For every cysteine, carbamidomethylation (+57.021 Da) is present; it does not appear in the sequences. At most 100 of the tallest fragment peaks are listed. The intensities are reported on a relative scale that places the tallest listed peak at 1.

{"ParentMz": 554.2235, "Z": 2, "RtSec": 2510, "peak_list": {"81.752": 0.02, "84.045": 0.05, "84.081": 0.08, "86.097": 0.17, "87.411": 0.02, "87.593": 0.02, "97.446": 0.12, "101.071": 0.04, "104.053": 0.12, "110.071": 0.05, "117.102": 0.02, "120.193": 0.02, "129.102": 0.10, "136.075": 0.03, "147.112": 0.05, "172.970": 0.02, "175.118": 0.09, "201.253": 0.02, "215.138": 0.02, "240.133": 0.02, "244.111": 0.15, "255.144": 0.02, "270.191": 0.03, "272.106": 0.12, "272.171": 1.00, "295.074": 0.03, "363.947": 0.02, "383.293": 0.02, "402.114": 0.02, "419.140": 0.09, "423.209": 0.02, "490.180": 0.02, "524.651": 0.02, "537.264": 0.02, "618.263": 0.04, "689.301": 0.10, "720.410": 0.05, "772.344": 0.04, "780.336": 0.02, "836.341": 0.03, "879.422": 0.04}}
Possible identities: {"(+26)-NMM(ox)AACDPR": "probable, 85%"}
PTMs: an acetaldehyde adduct on the N-terminus and oxidation on M3
Calculated monoisotopic mass: 1106.4307 Da
Intensity explained: 61%
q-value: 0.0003
Observed mass: 1106.432 Da
Residues whose order the peaks leave open: N1-M2, A5-D7
Peak assignments:
104.05: Imm-M
175.12: y1
244.11: a2
255.14: y2-NH3
272.11: b2
272.17: y2
402.11: b3-NH3
419.14: b3
490.18: b4
618.26: y5
689.30: y6
772.34: y7-CH4SO
836.34: y7

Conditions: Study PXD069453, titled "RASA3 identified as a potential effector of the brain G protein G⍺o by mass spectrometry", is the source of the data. Species of origin: Mus musculus. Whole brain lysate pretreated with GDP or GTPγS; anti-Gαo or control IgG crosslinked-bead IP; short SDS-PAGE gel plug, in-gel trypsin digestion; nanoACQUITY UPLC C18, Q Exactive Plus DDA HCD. Recorded for this sample: material: whole brain lysate immunoprecipitate; treatment: control IgG IP; extract: gel plug in-gel tryptic digest. The sample was digested using trypsin. Acquired on Q Exactive Plus with HCD.